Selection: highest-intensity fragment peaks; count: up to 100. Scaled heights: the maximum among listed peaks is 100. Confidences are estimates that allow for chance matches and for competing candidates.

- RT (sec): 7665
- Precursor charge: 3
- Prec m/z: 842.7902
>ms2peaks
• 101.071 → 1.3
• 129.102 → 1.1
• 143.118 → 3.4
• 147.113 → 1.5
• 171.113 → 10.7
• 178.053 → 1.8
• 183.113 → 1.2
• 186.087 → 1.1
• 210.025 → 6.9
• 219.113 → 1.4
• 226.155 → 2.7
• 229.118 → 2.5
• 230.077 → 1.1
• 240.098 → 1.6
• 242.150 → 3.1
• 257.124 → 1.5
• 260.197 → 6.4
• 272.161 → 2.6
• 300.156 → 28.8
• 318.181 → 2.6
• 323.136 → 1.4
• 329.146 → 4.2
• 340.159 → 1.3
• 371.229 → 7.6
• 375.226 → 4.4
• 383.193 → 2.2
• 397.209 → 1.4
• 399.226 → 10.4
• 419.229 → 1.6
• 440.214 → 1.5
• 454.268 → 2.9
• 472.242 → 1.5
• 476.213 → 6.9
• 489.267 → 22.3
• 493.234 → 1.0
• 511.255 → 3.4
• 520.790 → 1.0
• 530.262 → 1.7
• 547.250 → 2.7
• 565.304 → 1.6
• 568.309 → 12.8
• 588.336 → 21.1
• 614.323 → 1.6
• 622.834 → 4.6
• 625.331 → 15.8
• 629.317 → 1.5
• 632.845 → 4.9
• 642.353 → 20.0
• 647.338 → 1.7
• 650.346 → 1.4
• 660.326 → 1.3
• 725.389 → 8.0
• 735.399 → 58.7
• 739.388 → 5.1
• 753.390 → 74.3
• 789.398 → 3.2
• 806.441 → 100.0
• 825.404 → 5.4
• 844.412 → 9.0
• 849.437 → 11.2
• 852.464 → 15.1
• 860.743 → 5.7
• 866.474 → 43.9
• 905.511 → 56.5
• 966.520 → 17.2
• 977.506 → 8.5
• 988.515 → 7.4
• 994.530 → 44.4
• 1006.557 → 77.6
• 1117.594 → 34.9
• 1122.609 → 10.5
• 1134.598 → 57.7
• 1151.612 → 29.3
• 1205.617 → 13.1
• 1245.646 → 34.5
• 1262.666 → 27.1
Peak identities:
m/z 147.113: y1 +K
m/z 260.197: y2 +L
m/z 375.226: y3 +D
m/z 489.267: y4 +N
m/z 588.336: y5 +V
m/z 735.399: y6 +F
m/z 806.441: y7 +A
m/z 905.511: y8 +V
m/z 1006.557: y9 +T
m/z 1134.598: y10 +Q
m/z 1262.666: y11 +Q
m/z 171.113: b2 +VA
m/z 300.156: b3 +E
m/z 399.226: b4 +V
m/z 739.388: b7 +PKD
m/z 966.520: b9 +LN
m/z 1151.612: b11 +GQ
m/z 632.845: b12^2+ +L
m/z 129.102: y1-H2O
m/z 472.242: y4-NH3
m/z 1117.594: y10-NH3
m/z 1245.646: y11-NH3
m/z 622.834: y11-H2O^2+
m/z 1205.617: y22-NH3^2+
m/z 852.464: b16-NH3^2+
m/z 143.118: a2
m/z 272.161: a3
m/z 371.229: a4
m/z 186.087: int(GQ)
m/z 219.113: int(AF)
m/z 226.155: int(PK)
m/z 229.118: int(EV)
m/z 230.077: int(ND)
m/z 242.150: int(QL)
m/z 257.124: int(QQ)
m/z 318.181: int(VAF)
m/z 329.146: int(VND)
m/z 397.209: int(AEVP)
m/z 419.229: int(TVAF)
m/z 454.268: int(EVPK)
m/z 476.213: int(FVND)
m/z 568.309: int(PKDLN)
m/z 625.331: int(PKDLNG)
m/z 101.071: imm(Q)
Suggested sequence: VAEVPKDLNGQLQQTVAFVNDLK
Confidence: 99%
Formula: C112H184N30O36
Theoretical neutral mass: 2525.3490 Da
Precursor error: -0.1 ppm
Protein: Uncharacterized protein (CHLRE_09g398700v5, A0A2K3DCZ6)
Protein positions: 52-74
Organism: Chlamydomonas reinhardtii
Observed mass: 2525.349 Da

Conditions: Source organism: Chlamydomonas reinhardtii. Lipid droplets isolated by sucrose gradient flotation from French-press lysed N-starved cells, detergent and salt washed, trypsin digested, nanoLC-MS/MS on Q Exactive HF, label-free. Conditions of this sample: material: isolated lipid droplets; treatment: nitrogen starvation; genotype: wild type. The enzyme used for digestion was trypsin. Acquisition was done on Q Exactive HF.